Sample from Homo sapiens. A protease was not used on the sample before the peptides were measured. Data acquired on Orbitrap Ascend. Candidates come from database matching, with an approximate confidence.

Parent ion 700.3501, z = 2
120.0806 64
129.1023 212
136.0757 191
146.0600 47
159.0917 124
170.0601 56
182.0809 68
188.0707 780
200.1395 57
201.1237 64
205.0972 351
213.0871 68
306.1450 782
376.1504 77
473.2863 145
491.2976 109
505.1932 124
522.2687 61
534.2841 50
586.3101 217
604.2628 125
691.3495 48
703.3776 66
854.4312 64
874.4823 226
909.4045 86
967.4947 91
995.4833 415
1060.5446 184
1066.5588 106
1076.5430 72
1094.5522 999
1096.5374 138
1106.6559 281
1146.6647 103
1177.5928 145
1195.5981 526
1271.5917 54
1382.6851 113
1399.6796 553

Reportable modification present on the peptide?
No, nothing to report.

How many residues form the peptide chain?
The peptide is 11 residues long.

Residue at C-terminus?
Tryptophan, symbol W.

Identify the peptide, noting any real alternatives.
1) KAKYPDYEVTW - firm

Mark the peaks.
205.10 (y(1)), 306.15 (y(2)), 909.40 (y(7)), 1271.59 (y(10)), 200.14 (b(2)), 491.30 (b(4)), 703.38 (b(6)), 995.48 (b(8)), 1094.55 (b(9)), 1195.60 (b(10)), 473.29 (b(4)-H2O), 1076.54 (b(9)-H2O), 1177.59 (b(10)-H2O), 967.49 (a(8)), 1066.56 (a(9)), 691.35 (prec-H2O++), 201.12 (int(VT)), 213.09 (int(PD)), 376.15 (int(YPD)), 505.19 (int(PDYE)), 604.26 (int(PDYEV)), 136.08 (imm. Y), 159.09 (imm. W)

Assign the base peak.
The m/z 1094.5522 peak is b(9), meaning the first 9 residues (KAKYPDYEV), charge 1+.

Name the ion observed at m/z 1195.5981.
m/z 1195.5981 is due to b(10), that is, the first 10 residues (KAKYPDYEVT), charge 1+.

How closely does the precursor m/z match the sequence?
The calculated value is m/z 700.3483, and the resulting error is +2.6 ppm.